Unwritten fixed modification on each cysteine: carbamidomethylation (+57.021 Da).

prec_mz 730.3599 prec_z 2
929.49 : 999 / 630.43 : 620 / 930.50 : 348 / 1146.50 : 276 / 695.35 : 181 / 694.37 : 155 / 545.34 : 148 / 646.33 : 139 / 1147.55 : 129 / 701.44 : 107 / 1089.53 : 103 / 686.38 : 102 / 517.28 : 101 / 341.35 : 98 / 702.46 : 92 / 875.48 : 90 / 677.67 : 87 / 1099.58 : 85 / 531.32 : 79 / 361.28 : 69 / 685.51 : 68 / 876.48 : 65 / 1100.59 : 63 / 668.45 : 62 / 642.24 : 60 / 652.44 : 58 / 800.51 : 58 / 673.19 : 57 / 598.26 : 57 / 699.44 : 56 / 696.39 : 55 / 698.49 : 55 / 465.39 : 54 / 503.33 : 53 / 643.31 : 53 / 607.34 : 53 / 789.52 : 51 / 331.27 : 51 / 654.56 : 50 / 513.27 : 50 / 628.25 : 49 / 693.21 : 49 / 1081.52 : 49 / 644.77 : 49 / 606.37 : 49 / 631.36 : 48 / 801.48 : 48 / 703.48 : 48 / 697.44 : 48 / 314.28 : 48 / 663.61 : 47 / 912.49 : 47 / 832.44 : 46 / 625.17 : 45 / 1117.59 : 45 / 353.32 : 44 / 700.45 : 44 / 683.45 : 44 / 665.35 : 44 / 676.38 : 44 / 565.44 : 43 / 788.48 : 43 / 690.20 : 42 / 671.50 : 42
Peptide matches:
#1 SIIGCPSVEGVADR	firm
Chemical formula: C60H102N18O22S
Calculated monoisotopic mass: 1458.7137 Da
Error: -5.8 ppm
Cleavages seen: 8 of 13
Source protein: Carbamoyltransferase (PP_4944, Q88D83)
Measured neutral mass: 1458.705 Da
Marked peaks:
  314.28 b3
  353.32 b4-H2O
  361.28 y3
  503.33 a5
  513.27 b5-H2O
  517.28 y5
  531.32 b5
  545.34 y10++
  630.43 y12++
  646.33 y6
  832.44 y8
  912.49 y9-NH3
  929.49 y9
  930.50 y9 iso1
  1081.52 b11-H2O
  1089.53 y10
  1099.58 b11
  1100.59 b11 iso1
  1146.50 y11
  1147.55 y11 iso1

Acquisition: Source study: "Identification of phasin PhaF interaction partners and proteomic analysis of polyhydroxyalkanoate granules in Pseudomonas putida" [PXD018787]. This one is from Pseudomonas putida KT2440. Conditions of this sample: strain: KT2440; material: PHA granules; medium: M63 nitrogen-limited minimal medium with 15 mM sodium octanoate; time: 24 hours; extract: sucrose gradient granule isolation. Digested with trypsin. These are CID spectra acquired on LTQ Orbitrap Velos. Fragments were measured at unit resolution, so match them within 0.5 m/z.